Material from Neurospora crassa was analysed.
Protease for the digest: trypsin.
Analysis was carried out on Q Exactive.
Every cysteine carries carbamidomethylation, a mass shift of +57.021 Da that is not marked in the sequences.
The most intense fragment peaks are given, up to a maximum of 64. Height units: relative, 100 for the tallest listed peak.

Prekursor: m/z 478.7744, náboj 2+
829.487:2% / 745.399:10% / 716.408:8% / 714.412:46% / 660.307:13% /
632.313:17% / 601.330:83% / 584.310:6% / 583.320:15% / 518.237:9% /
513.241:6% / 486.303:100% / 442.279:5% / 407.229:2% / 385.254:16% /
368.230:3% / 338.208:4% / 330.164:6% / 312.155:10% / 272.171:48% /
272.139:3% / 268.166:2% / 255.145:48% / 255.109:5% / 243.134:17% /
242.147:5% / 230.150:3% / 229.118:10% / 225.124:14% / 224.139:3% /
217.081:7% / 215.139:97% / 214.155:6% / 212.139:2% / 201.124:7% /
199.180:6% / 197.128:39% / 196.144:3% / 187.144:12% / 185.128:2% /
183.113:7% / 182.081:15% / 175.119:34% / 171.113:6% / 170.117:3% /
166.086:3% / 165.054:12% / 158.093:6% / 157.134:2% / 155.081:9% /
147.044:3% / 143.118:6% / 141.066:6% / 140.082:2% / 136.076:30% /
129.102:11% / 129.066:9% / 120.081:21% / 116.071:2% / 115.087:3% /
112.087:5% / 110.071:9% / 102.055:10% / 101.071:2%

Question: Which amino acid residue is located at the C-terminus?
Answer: Arginine (R)

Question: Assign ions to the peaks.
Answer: 102.055 a1, 112.087 imm(R-NH3), 158.093 y1-NH3, 175.119 y1, 201.124 internal LD-CO, 215.139 a2, 217.081 internal DT, 225.124 b2-H2O, 229.118 internal LD, 243.134 b2, 255.145 y2-NH3, 272.171 y2, 312.155 internal LDT-H2O, 330.164 internal LDT, 338.208 b3-H2O, 368.230 y3-NH3, 385.254 y3, 486.303 y4, 583.320 y5-H2O, 601.330 y5, 714.412 y6

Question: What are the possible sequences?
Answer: ELLDTLPR
Probability correct: 99%
Alternatives: -

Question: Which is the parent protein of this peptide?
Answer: Protein arg-6, mitochondrial (arg-6, P54898), residues 296 to 303.